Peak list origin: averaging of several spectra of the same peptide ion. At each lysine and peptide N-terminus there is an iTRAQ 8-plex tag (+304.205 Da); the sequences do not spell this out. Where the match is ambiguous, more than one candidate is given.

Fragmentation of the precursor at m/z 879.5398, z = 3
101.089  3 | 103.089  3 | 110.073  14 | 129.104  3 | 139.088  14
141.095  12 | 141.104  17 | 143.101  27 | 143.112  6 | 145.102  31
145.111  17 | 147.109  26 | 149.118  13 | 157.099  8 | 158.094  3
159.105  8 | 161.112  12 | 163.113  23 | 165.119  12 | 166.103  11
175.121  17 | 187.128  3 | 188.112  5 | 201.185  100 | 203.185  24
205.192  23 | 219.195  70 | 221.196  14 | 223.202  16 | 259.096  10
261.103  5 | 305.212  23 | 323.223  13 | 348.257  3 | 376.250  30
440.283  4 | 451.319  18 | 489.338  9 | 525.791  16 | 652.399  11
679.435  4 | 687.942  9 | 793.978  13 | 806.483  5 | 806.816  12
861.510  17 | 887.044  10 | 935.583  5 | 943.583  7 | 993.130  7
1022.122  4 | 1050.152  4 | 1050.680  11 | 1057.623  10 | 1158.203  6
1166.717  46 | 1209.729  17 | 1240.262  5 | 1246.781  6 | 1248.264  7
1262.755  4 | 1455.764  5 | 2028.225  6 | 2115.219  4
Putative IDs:
1. ALKEPARPMVAIVGGSK, probability 99%
Modifications: only the fixed ones; Elemental formula: C97[13C]21H206N31[15N]3O30S; Calculated monoisotopic mass: 2635.5975 Da; Share of listed intensity explained: 19%; Protein: Phosphoglycerate kinase (pgk, P0A799); Residues: 177-193; Order not shown by the fragments: K3-E4, P5-R7, P8-V10
Labelled peaks:
mz,ion
305.212,cleaved tag
348.257,a1
376.250,b1
451.319,y1
489.338,b2
652.399,y4
679.435,b7-NH3^2
687.942,b7^2
793.978,y13^2
887.044,b11^2
935.583,y7
943.583,b12^2
993.130,b13^2
1050.152,b15^2
1050.680,b4
1262.755,y10

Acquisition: The sample originates from Escherichia coli. Tandem mass spectra were obtained by HCD.